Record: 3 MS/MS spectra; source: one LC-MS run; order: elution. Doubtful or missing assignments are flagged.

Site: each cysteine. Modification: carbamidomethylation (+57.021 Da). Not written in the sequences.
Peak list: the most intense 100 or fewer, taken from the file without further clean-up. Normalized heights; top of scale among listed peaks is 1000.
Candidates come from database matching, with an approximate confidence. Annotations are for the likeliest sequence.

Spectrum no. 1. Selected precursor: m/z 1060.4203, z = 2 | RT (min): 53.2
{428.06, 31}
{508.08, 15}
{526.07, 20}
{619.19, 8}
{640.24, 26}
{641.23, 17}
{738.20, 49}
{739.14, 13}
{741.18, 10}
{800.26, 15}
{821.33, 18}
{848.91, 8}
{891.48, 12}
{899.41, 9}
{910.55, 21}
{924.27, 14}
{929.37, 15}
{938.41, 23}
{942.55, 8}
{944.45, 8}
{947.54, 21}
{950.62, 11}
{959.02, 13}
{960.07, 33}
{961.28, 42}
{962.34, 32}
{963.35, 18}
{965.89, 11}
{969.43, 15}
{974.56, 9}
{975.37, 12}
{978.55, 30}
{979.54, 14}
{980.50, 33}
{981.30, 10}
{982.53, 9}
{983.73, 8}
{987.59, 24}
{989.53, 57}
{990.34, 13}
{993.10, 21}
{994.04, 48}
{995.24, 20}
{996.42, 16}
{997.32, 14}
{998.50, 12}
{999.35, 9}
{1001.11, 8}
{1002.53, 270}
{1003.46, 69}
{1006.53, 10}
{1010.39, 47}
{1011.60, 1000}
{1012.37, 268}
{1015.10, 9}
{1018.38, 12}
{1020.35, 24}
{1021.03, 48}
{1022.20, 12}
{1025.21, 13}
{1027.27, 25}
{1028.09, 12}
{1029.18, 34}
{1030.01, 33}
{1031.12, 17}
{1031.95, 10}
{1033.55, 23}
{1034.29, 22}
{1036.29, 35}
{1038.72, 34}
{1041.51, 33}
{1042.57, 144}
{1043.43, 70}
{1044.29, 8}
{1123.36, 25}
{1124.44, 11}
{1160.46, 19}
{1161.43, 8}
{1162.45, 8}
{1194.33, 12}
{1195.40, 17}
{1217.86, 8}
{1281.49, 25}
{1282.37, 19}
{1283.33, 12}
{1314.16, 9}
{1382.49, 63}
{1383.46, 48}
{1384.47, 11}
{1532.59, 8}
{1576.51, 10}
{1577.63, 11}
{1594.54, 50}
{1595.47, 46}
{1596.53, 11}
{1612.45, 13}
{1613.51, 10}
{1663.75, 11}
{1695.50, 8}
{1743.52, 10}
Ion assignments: 428.06 (b4-H3PO4) | 640.24 (b6-H3PO4) | 738.20 (b6) | 739.14 (b6 isotope) | 910.55 (y15-H3PO4 2+) | 938.41 (b16-H3PO4 2+) | 1011.60 (parent-H3PO4 2+) | 1123.36 (y8) | 1124.44 (y8 isotope) | 1281.49 (y10) | 1282.37 (y10 isotope) | 1382.49 (y11) | 1383.46 (y11 isotope)
Assignment: TTRS[Phospho]PDTSAYCYETMEK (fairly high, 95%)
Monoisotopic mass: 2118.8275 Da | Precursor error: -0.7 ppm | Neutral mass: 2118.826 Da

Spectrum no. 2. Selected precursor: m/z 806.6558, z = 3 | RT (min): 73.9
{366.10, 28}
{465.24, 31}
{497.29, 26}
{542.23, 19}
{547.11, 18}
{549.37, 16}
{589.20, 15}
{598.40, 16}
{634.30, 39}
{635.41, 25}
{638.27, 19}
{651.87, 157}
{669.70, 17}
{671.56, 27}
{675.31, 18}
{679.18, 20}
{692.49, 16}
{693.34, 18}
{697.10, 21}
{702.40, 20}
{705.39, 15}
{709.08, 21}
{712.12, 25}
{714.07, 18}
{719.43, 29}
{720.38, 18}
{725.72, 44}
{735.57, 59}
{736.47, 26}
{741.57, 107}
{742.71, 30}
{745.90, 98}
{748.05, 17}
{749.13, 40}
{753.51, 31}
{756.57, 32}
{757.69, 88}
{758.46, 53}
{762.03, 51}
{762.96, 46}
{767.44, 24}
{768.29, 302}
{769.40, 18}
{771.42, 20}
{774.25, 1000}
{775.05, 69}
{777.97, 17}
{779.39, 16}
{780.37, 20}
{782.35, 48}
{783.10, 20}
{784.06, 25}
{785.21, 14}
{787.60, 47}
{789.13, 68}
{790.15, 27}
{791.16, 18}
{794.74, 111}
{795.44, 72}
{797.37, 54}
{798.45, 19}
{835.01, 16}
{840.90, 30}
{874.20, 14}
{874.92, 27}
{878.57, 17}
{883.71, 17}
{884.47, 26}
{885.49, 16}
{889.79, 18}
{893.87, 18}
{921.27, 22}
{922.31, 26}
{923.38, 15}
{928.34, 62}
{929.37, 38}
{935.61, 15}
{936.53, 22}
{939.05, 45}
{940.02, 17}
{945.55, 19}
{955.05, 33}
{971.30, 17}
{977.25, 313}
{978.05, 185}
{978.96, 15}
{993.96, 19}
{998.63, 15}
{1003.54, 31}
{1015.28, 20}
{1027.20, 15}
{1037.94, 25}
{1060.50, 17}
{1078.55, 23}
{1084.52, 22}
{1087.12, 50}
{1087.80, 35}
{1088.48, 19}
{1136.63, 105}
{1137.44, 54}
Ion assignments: 634.30 (y5) | 702.40 (y11 2+) | 745.90 (y12 2+) | 774.25 (parent-H3PO4 3+) | 782.35 (b7-H2O) | 797.37 (y6) | 798.45 (y6 isotope) | 884.47 (y7) | 885.49 (y7 isotope) | 928.34 (b8) | 929.37 (b8 isotope) | 1003.54 (y16 2+) | 1136.63 (b19 2+)
Assignment: VAELEEEQSQGS[Phospho]S[Phospho]SYSDWVK (very low, 35%) / VAELEEEQS[Phospho]QGS[Phospho]SSYSDWVK (very low, 35%) / VAELEEEQSQGS[Phospho]SS[Phospho]YSDWVK (very low, 10%) / VAELEEEQS[Phospho]QGSS[Phospho]SYSDWVK (very low, 5%)
The peaks do not settle the modification site.
Neutral mass: 2416.946 Da

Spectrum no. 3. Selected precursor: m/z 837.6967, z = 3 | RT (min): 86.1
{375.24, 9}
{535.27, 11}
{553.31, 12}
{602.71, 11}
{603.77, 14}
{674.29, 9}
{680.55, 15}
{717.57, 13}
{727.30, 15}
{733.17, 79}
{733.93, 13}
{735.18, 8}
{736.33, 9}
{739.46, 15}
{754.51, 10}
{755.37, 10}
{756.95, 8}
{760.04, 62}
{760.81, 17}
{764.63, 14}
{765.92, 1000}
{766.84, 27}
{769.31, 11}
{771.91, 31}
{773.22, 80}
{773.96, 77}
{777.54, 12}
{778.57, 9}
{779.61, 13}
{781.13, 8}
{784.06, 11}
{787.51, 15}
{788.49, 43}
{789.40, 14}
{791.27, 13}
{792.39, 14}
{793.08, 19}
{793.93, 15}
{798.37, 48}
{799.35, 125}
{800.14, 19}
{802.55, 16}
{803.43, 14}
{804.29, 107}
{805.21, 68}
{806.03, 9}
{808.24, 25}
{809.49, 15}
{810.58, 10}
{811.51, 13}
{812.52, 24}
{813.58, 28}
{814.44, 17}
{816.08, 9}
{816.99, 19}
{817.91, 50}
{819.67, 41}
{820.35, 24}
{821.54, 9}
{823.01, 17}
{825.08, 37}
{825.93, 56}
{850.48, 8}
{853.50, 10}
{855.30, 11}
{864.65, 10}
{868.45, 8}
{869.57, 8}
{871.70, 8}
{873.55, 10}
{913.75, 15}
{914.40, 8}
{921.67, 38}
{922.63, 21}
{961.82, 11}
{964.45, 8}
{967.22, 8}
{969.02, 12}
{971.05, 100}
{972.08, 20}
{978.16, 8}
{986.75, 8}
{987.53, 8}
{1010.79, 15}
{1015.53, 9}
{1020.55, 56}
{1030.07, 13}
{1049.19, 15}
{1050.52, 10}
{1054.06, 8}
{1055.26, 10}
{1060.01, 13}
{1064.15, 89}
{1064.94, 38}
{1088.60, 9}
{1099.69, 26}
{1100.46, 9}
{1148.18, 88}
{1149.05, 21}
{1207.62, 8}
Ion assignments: 765.92 (y19 3+) | 773.22 (y12 2+) | 799.35 (y20 3+) | 804.29 (b14 2+) | 971.05 (y15 2+) | 1064.15 (y17 2+) | 1148.18 (y19 2+)
Assignment: DTPASVDS[Phospho]IPLEWDHDYDLSR (very low, 35%) / DTPASVDSIPLEWDHDYDLS[Phospho]R (very low, 30%) / DTPASVDSIPLEWDHDY[Phospho]DLSR (very low, 15%) / DTPAS[Phospho]VDSIPLEWDHDYDLSR (very low, 10%)
The peaks do not settle the modification site.
Neutral mass: 2510.068 Da

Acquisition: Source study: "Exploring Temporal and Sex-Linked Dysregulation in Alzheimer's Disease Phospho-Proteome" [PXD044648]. Sample origin: Mus musculus. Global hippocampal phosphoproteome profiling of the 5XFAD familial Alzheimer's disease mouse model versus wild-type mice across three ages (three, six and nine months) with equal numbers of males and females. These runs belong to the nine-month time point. Conditions of this sample: material: hippocampus; time: 9 months of age; extract: TiO2-enriched phosphopeptides. Digestion enzyme: trypsin. MS2 spectra: CID, acquired on LTQ Orbitrap Elite. Expect fragment mass errors of up to 0.5 m/z.